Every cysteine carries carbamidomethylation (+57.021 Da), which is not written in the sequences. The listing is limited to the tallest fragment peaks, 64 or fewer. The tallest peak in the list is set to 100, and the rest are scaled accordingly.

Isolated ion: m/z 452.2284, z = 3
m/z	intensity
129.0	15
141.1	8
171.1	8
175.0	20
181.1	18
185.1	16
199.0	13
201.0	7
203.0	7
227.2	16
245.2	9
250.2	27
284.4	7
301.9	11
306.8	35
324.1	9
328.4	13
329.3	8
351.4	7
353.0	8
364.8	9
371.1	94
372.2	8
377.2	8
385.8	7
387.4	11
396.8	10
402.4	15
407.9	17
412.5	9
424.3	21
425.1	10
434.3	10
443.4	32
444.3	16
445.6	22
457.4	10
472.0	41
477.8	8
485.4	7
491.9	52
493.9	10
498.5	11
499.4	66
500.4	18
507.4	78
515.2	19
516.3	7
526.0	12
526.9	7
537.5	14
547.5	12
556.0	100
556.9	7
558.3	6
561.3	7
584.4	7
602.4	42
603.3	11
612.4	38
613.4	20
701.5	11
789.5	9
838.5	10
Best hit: EDPAGRDDPVRK [0.99]
Modifications: none
Calculated monoisotopic mass: 1353.6637 Da
Error: -0.2 ppm
Explained intensity: 42%
Bond coverage: 6 of 11
Source protein: Uncharacterized protein (TGRH88_050710, A0A7J6JX58)
Species: Toxoplasma gondii
Order taken from the database: E1-D2, R6-D8, V10-K12
Peak assignments: 129.0 -> y1-H2O; 245.2 -> b2; 250.2 -> y4²⁺; 324.1 -> b3-H2O; 371.1 -> b7²⁺ or y10³⁺; 402.4 -> y3; 443.4 -> y7²⁺; 472.0 -> y8²⁺; 499.4 -> y4; 500.4 -> y4+i; 507.4 -> y9²⁺; 556.0 -> y10²⁺

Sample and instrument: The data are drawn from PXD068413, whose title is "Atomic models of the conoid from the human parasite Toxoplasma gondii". organism=Toxoplasma gondii. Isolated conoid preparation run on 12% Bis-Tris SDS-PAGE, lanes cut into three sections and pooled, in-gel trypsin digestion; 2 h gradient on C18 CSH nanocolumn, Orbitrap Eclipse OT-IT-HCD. The peptides come from proteins digested with trypsin. Instrument = Orbitrap Eclipse. Low-resolution MS/MS; allow 0.5 m/z on fragment masses.